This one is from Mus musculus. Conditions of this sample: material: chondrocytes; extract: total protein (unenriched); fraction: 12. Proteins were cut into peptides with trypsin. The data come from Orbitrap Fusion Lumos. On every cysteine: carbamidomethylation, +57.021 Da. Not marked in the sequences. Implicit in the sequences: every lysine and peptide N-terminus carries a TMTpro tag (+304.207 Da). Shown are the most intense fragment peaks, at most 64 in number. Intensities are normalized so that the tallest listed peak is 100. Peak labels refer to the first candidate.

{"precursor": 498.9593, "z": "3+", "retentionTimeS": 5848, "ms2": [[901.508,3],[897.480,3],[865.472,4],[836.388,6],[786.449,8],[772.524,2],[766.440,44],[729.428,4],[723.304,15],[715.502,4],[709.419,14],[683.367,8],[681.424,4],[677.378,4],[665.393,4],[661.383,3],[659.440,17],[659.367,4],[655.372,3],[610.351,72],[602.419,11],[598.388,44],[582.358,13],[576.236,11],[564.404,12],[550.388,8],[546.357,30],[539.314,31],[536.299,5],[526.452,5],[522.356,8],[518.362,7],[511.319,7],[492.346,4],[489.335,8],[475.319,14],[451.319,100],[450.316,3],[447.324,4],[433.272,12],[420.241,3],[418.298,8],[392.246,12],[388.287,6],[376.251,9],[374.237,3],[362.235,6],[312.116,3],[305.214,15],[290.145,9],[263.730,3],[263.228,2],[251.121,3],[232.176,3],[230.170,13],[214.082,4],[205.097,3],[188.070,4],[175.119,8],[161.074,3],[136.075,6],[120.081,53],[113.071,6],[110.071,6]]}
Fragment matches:
451.319: y1
598.388: y2
729.428: y3
786.449: y4
392.246: b1
539.314: b2
610.351: b3
709.419: b4
766.440: b5
897.480: b6
511.319: a2
582.358: a3
681.424: a4
120.081: Imm-F
305.214: whole tag
Candidate peptides:
1. SFAVGMFK (99%)
PTMs: only the fixed ones; Theoretical neutral mass: 1493.8562 Da; Matched intensity: 56%; Bonds covered: 7 of 7; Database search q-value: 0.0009; Protein: Very long-chain specific acyl-CoA dehydrogenase, mitochondrial (Acadvl, P50544); Taxon: Mus musculus; Neutral mass: 1493.856 Da